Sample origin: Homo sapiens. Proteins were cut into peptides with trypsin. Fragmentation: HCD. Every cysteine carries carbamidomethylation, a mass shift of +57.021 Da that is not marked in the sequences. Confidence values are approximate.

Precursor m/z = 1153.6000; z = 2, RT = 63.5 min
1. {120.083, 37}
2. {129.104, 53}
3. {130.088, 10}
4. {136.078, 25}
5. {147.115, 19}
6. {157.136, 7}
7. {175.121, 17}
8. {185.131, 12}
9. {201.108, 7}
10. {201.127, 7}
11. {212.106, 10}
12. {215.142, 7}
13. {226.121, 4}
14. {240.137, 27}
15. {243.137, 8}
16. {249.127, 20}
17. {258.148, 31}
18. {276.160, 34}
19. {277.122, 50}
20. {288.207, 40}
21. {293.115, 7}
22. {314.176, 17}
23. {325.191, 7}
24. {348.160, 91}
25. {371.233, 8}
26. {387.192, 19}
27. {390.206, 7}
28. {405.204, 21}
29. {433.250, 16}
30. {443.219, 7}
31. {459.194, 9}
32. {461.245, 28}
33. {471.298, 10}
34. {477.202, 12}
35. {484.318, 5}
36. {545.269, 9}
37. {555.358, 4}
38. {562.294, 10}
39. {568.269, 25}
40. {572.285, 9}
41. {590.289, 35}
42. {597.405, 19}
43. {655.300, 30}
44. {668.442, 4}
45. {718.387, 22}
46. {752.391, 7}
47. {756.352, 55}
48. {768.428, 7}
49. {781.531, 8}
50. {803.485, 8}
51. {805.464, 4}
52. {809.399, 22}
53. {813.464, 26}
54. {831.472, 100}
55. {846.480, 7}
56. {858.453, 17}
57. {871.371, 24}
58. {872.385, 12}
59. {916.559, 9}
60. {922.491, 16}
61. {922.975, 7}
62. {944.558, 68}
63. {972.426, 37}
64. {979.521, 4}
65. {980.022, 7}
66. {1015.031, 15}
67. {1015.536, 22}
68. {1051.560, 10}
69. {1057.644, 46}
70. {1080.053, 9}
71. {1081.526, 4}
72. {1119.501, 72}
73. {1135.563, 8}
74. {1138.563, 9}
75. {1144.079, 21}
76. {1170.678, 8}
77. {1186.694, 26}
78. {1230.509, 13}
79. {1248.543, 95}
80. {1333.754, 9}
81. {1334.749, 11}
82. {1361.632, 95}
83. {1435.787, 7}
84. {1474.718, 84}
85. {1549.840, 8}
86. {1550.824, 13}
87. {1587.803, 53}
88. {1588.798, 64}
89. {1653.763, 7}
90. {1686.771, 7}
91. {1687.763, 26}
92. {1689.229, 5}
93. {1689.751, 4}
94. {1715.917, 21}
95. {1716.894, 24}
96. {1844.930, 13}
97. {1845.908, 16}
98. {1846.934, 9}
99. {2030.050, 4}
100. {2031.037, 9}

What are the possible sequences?
GLAHAIRLLLEFTDTSYEEK (confidence 90%)

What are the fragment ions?
- immonium F, 120.083
- y1-H2O, 129.104
- y1-NH3, 130.088
- immonium Y, 136.078
- y1, 147.115
- y2-H2O, 258.148
- y2, 276.160
- y3-H2O, 387.192
- internal LEF, 390.206
- y3, 405.204
- y4, 568.269
- y5, 655.300
- y6, 756.352
- y8, 972.426
- y9, 1119.501
- y10, 1248.543
- y11, 1361.632
- y12, 1474.718
- y13, 1587.803
- y13 isotope, 1588.798

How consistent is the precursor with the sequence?
The expected m/z is 1153.6050, making the error -4.3 ppm.

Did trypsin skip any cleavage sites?
Yes, 1: after R7.